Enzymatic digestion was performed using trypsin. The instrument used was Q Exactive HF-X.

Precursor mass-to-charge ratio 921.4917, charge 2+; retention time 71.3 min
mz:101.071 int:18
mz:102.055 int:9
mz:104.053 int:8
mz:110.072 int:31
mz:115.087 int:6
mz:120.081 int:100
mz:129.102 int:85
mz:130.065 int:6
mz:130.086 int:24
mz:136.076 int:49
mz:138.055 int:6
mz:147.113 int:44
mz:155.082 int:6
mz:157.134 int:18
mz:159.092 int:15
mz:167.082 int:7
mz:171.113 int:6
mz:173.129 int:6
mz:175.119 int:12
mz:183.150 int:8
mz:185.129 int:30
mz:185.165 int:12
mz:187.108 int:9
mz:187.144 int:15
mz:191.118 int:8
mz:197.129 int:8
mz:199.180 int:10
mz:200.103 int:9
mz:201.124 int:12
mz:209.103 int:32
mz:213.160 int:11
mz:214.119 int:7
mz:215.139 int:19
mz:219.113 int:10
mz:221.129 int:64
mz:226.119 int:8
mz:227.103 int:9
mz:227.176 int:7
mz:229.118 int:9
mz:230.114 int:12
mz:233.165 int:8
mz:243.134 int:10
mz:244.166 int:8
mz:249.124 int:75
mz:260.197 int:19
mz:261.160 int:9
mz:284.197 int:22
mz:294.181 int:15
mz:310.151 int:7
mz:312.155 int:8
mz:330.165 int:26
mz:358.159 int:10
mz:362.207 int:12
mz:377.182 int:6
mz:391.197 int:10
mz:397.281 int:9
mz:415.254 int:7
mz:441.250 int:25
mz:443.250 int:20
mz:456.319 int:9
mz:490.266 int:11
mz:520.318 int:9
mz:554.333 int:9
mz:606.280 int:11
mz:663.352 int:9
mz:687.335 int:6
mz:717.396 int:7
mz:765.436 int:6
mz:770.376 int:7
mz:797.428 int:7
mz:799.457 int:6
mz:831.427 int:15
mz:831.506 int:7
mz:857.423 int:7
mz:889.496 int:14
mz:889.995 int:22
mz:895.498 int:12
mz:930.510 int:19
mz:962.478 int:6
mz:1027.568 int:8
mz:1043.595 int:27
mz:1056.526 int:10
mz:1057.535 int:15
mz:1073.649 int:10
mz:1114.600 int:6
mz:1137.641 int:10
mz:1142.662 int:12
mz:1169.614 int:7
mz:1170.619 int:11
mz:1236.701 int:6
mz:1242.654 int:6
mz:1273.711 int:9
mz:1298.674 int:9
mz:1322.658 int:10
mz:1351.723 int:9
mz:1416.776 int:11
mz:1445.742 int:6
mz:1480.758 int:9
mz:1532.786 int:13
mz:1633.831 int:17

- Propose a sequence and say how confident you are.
  * TFIEDVNKFLDM(+15.99)LIK (99%)

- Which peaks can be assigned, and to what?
  147.11 (y1), 260.20 (y2), 520.32 (y4), 895.50 (y7), 1137.64 (y9), 1236.70 (y10), 1351.72 (y11), 1480.76 (y12), 797.43 (y13²⁺), 249.12 (b2), 362.21 (b3), 606.28 (b5), 1322.66 (b11), 129.10 (y1-H2O), 130.09 (y1-NH3), 456.32 (y4-CH4SO), 1416.78 (y12-CH4SO), 765.44 (y13-CH4SO²⁺), 687.34 (b6-H2O), 221.13 (a2), 889.50 (precursor-CH4SO²⁺), 358.16 (int(IED)), 102.06 (immonium E), 104.05 (immonium M), 120.08 (immonium F), 890.00 (precursor-CH4SO²⁺+i)

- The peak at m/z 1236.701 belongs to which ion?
  m/z 1236.701, ion y10, the last 10 residues (VNKFLDMLIK), charge 1+.

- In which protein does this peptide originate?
  Apolipoprotein B-100 (APOB, P04114, Homo sapiens), residues 2411 to 2425.

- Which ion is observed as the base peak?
  The m/z 120.081 peak is immonium F, meaning the immonium ion of phenylalanine.

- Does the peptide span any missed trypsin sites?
  1, C-terminal to K8.